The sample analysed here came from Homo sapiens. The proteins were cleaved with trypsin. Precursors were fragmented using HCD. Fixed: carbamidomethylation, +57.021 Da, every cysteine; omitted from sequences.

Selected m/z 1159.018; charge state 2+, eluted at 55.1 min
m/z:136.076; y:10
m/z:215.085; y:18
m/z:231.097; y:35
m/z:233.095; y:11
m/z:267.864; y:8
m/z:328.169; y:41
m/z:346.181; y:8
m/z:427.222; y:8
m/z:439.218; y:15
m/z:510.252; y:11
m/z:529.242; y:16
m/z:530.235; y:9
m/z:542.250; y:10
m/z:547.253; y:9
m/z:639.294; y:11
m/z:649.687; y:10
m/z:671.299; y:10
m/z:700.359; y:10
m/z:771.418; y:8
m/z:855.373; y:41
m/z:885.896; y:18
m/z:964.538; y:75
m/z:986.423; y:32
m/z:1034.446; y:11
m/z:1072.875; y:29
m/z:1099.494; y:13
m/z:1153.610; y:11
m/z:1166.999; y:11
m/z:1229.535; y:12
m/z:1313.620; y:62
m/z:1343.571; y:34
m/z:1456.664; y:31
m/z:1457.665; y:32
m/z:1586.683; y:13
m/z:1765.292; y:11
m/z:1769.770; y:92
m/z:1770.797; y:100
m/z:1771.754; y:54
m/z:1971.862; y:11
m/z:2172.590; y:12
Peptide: MTLSNPSELDELMSEEAYEK at M+1
How sure: 90%
Modified residues: none
Share of listed intensity explained: 45%
Taxon: Homo sapiens
Order taken from the database: M1-T2, S4-N5, P6-E8, D10-E11, S14-E15, Y18-K20
Fragment ions: 1769.77 is y_15; 855.37 is y_7; 328.17 is b_3-H2O; 1343.57 is y_11; 1457.67 is y_12 isotope; 986.42 is y_8; 1456.66 is y_12; 215.09 is b_2-H2O; 529.24 is b_5-H2O; 439.22 is y_3; 1099.49 is y_9; 639.29 is y_5; 233.10 is b_2; 510.25 is y_4; 136.08 is Imm-Y; 530.24 is b_5-NH3; 547.25 is b_5; 346.18 is b_3